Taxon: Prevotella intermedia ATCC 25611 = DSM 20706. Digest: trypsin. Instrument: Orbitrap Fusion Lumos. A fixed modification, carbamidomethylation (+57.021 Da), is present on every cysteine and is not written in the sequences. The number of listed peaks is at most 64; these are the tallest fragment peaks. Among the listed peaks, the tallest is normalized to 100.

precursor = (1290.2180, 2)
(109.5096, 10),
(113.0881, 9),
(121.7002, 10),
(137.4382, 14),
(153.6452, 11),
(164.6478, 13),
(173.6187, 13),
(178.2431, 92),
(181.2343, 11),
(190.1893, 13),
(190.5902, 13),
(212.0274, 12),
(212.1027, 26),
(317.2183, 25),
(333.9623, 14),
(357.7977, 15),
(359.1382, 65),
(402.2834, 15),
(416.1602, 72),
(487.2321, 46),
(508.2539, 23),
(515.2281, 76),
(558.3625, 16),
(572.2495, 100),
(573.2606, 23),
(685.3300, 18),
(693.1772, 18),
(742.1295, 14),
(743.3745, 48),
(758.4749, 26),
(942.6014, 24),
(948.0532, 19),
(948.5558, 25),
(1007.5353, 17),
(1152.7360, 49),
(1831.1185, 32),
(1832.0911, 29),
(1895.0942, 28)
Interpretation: [Acetyl]-NAMGVGIPGTGM[Oxidation]IGLPIAISLGALIGK
ID confidence: very low, 25%
Runners-up: [Acetyl]-NAMGVGIP[Oxidation]GTGMIGLPIAISLGALIGK [very low, 10%]; anything else [moderate, 65%]
Peak labels, taking the likeliest candidate: 317.22 (y3); 558.36 (y6); 758.47 (y8); 942.60 (y10); 1152.74 (y12); 1895.09 (y20); 948.05 (y20++); 359.14 (b3); 416.16 (b4); 515.23 (b5); 572.25 (b6); 685.33 (b7); 487.23 (a5); 948.56 (y20++ M+1)